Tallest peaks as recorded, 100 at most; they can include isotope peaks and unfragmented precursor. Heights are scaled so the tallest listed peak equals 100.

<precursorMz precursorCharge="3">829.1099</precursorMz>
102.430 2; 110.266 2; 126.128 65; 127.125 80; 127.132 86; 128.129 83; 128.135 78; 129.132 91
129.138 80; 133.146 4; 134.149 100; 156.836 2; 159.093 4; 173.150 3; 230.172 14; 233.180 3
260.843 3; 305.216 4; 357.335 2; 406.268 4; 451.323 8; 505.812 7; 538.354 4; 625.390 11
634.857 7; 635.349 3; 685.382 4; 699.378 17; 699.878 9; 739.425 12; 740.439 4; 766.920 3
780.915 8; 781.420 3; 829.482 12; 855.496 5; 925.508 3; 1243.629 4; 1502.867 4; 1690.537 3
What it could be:
  (+304.21)-TK(+304.21)GDEEEYWNSSK(+304.21)	high
Modified residues: a TMTpro tag on the N-terminus, a TMTpro tag on K2 and a TMTpro tag on K13
Elemental formula: C91[13C]21H172N20[15N]6O36
Theoretical neutral mass: 2484.2954 Da
From protein: Spermatogenesis-defective protein 39 homolog (Vipas39, Q8BGQ1)
Species: Mus musculus
Measured neutral mass: 2484.308 Da
Peak identities: reporter at 126.128, reporter at 127.125, reporter at 127.132, reporter at 128.129, reporter at 128.135, reporter at 129.132, reporter at 129.138, reporter at 133.146, reporter at 134.149, immonium W at 159.093, cleaved tag at 305.216, b1 at 406.268, y1 at 451.323, b4^2 at 505.812, y2 at 538.354, y3 at 625.390, b6^2 at 634.857, b7^2 at 699.378, b7^2 isotope at 699.878, y4 at 739.425, b8^2 at 780.915, b8^2 isotope at 781.420, y5 at 925.508

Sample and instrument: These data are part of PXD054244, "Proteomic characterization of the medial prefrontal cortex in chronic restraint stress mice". The material is from Mus musculus. Proteolytic enzyme: trypsin. The mass spectrometer was Orbitrap Fusion Lumos.